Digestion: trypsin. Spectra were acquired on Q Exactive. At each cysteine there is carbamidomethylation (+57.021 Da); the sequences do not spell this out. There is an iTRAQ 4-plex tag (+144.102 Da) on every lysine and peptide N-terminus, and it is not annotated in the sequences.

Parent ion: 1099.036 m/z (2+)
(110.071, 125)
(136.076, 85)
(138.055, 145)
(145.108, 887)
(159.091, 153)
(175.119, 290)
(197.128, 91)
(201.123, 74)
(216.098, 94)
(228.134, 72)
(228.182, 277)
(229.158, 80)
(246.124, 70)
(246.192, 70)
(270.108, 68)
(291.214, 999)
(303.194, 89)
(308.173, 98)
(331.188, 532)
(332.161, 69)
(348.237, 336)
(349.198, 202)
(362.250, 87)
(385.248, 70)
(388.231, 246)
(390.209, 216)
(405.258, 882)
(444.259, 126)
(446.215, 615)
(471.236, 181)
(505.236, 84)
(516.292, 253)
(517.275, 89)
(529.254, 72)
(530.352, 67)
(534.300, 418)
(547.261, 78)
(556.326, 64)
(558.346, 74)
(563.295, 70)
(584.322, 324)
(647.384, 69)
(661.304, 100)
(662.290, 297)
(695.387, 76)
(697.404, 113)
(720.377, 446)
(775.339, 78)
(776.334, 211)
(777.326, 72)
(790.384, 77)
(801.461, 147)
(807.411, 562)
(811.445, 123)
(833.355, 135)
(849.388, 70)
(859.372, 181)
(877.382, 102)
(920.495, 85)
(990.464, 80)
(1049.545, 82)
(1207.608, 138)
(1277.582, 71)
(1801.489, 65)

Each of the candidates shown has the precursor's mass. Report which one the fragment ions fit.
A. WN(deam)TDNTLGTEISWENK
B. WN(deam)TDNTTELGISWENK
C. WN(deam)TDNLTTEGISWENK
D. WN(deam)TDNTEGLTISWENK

A, peptide WN(deam)TDNTLGTEISWENK.

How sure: 99%
Explained peaks:
  145.108 intact tag
  159.091 W immonium
  201.123 int IS
  216.098 int NT
  291.214 y1
  303.194 a1
  331.188 b1
  388.231 y2-NH3
  405.258 y2
  446.215 b2
  516.292 y3-H2O
  517.275 y3-NH3
  529.254 b3-H2O
  534.300 y3
  547.261 b3
  662.290 b4
  720.377 y4
  776.334 b5
  790.384 y5-NH3
  807.411 y5
  849.388 a6
  859.372 b6-H2O
  877.382 b6
  920.495 y6
  990.464 b7
  1049.545 y7
  1207.608 y9
  1277.582 b10